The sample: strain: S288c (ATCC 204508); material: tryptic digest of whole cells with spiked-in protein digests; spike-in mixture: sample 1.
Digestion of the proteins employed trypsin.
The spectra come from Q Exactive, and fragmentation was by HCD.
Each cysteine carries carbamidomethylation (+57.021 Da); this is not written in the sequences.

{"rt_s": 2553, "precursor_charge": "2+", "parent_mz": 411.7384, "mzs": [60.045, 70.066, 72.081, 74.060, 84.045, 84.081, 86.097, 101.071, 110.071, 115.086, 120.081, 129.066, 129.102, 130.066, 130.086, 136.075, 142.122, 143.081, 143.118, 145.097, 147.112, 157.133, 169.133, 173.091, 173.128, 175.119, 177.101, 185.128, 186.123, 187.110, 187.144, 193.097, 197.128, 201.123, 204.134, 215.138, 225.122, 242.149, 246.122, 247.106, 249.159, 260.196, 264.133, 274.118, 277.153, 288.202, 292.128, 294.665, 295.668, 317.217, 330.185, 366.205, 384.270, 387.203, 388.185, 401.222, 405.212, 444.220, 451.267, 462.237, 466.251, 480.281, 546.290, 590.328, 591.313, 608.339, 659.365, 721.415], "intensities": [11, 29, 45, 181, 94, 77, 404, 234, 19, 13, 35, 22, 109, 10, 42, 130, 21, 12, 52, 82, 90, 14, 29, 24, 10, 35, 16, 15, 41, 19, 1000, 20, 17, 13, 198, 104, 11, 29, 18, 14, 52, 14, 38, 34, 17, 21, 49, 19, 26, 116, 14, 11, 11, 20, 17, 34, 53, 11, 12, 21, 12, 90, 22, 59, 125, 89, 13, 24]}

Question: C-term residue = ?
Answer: K = lysine.

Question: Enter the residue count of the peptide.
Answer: It contains 7 residues.

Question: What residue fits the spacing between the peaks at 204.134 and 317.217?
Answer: Measured gap 113.083 versus residue mass 113.084: a match to leucine or isoleucine (L/I).

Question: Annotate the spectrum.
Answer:
147.112 → y1 +K
204.134 → y2 +G
317.217 → y3 +L
480.281 → y4 +Y
608.339 → y5 +Q
721.415 → y6 +L
215.138 → b2 +TL
129.102 → y1-H2O
130.086 → y1-NH3
186.123 → y2-H2O
591.313 → y5-NH3
197.128 → b2-H2O
74.060 → a1
187.144 → a2
242.149 → internal LQ
249.159 → internal YL-CO
264.133 → internal QY-CO
277.153 → internal YL
292.128 → internal QY
405.212 → internal LQY
462.237 → internal QYLG
84.045 → imm(Q-NH3)
84.081 → imm(K-NH3)
86.097 → imm(L/I)
101.071 → imm(Q)
136.075 → imm(Y)

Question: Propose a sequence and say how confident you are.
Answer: TLQYLGK (confident, 99%)

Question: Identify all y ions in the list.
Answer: y1, y2, y3, y4, y5 and y6.